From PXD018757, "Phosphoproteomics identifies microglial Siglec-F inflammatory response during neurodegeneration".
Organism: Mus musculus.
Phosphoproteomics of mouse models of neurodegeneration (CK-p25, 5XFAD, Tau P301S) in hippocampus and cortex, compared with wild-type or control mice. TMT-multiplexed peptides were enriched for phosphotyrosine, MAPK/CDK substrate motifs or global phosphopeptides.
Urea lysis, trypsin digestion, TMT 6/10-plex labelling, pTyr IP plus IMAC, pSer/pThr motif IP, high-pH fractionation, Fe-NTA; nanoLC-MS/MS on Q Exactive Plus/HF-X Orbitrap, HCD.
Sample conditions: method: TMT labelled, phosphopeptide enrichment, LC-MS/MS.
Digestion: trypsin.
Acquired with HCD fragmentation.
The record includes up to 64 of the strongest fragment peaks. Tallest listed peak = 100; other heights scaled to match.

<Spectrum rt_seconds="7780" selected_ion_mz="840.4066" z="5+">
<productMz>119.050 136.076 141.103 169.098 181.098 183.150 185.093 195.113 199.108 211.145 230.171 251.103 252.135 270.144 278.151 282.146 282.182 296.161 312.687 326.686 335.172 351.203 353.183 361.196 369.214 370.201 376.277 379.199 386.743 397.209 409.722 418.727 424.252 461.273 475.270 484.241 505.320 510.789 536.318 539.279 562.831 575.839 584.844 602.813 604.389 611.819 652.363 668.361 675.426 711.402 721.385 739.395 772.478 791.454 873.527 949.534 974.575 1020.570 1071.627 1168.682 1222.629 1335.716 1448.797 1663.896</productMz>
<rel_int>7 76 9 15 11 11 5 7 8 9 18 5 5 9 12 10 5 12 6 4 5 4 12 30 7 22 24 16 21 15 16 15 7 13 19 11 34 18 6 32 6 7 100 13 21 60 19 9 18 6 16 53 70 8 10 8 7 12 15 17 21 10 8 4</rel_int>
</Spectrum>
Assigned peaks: y9++ (584.844) | Imm-Y (136.076) | y5 (772.478) | b10++ (611.819) | b5 (739.395) | y2 (505.320) | b3 (539.279) | b5-H2O++ (361.196) | y1 (376.277) | b5++ (370.201) | y3 (604.389) | b10 (1222.629) | y5++ (386.743) | b4 (652.363) | b7++ (475.270) | y4 (675.426) | b8++ (510.789) | whole tag (230.171) | y9 (1168.682) | b5-H2O (721.385) | b6-H2O++ (409.722) | internal-PPTT (397.209) | b6++ (418.727) | internal-PA (169.098) | y8 (1071.627) | b10-H2O++ (602.813) | internal-PPT (296.161) | b8 (1020.570) | internal-PPT-H2O (278.151) | internal-PLASD (484.241) | internal-PL-CO (183.150) | internal-PT-H2O (181.098) | b11 (1335.716) | y6 (873.527) | b11++ (668.361) | internal-PL (211.145) | b3++ (270.144) | internal-PA-CO (141.103) | b7 (949.534) | b12 (1448.797) | internal-PT (199.108) | internal-SPLA (369.214) | b2 (424.252) | y9-H2O++ (575.839) | internal-PP (195.113) | y7 (974.575) | a5 (711.402) | y8++ (536.318) | internal-PLA (282.182) | internal-SP (185.093) | b4++ (326.686) | b14 (1663.896)
Match: (tmt)-GHDLSPLASDILTNTS(ph)GSM(ox)DEGDDYLPPTTPAVEK(tmt)
Certainty: 0.35
Not ruled out: (tmt)-GHDLSPLASDILTNTSGS(ph)M(ox)DEGDDYLPPTTPAVEK(tmt) (confidence 0.30); (tmt)-GHDLSPLASDILTNT(ph)SGSM(ox)DEGDDYLPPTTPAVEK(tmt) (confidence 0.20); (tmt)-GHDLSPLASDILTNTSGSM(ox)DEGDDY(ph)LPPTTPAVEK(tmt) (confidence 0.10)
Protein match: Microtubule-associated protein 2 (Map2, P20357)
Position in protein: 722-756
Protein's organism: Mus musculus
Observed mass: 4196.997 Da